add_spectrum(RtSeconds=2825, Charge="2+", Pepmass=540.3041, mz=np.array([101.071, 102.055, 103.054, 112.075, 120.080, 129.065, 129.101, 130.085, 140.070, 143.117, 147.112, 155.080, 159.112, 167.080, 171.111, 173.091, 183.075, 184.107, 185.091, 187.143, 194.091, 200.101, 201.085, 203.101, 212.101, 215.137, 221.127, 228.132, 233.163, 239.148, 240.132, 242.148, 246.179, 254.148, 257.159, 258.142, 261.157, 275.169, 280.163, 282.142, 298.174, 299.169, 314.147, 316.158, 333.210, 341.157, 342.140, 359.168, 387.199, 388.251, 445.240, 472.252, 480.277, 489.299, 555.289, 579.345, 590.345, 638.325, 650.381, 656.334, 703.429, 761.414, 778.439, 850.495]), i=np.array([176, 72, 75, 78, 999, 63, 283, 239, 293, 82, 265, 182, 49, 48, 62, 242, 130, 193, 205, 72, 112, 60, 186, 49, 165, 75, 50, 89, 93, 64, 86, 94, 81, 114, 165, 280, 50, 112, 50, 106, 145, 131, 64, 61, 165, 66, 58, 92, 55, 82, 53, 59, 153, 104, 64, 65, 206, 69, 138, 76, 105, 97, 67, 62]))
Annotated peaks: 147.112: y1, 275.169: y2, 388.251: y3, 489.299: y4, 590.345: y5, 703.429: y6, 850.495: y7, 129.101: y1-H2O, 130.085: y1-NH3, 257.159: y2-H2O, 258.142: y2-NH3, 212.101: b2-H2O, 359.168: b3-H2O, 472.252: b4-H2O, 101.071: a1, 120.080: imm(F)
Match: QTFLTTLQK - firm
Formula: C49H82N12O15
Theoretical neutral mass: 1078.6023 Da
Cleavages seen: 7 of 8
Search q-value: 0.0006
From protein: Small ribosomal subunit protein bS1 (rpsA, Q9S2K5)
Neutral mass: 1078.594 Da
Another precursor seems to contribute: EAVQAVFSVK, 2+, precursor 539.30. Ions: 201.085: b2, 246.179: y2, 333.210: y3, 480.277: y4, 579.345: y5, 650.381: y6, 778.439: y7

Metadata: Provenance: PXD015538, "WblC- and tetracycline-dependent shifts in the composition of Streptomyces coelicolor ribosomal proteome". Sample: Streptomyces coelicolor A3(2). Conditions of this sample: strain: A3(2); material: 70S ribosome fraction; genotype: wild type; treatment: untreated. The proteins had been digested by trypsin. Which instrument and fragmentation? Q Exactive and HCD.